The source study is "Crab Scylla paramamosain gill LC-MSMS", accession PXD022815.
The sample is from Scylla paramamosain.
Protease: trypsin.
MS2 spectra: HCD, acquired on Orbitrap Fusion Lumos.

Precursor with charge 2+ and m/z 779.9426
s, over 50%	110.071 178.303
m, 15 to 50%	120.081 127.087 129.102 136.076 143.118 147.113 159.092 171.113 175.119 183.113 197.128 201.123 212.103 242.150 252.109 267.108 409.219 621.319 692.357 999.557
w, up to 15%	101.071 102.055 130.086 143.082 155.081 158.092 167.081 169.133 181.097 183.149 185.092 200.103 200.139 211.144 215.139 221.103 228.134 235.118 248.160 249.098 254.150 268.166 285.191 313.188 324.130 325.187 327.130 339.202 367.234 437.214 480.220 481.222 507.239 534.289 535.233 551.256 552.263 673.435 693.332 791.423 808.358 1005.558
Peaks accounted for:
mz,ion
129.102,y1-H2O
130.086,y1-NH3
143.118,a2
147.113,y1
171.113,b2
242.150,b3
248.160,y2
285.191,a4
313.188,b4
534.289,y6
621.319,y7
692.357,y8
791.423,y9
1005.558,y11
Peptide matches:
* GLAAAGLTLVASGGTATK	very strong
Molecular formula: C67H119N19O23 | Calculated mass: 1557.8726 Da | Taxon: Scylla paramamosain | Observed mass: 1557.871 Da | Residues the ladder does not order: G1-L2, A5-L7, T8-L9, G13-A16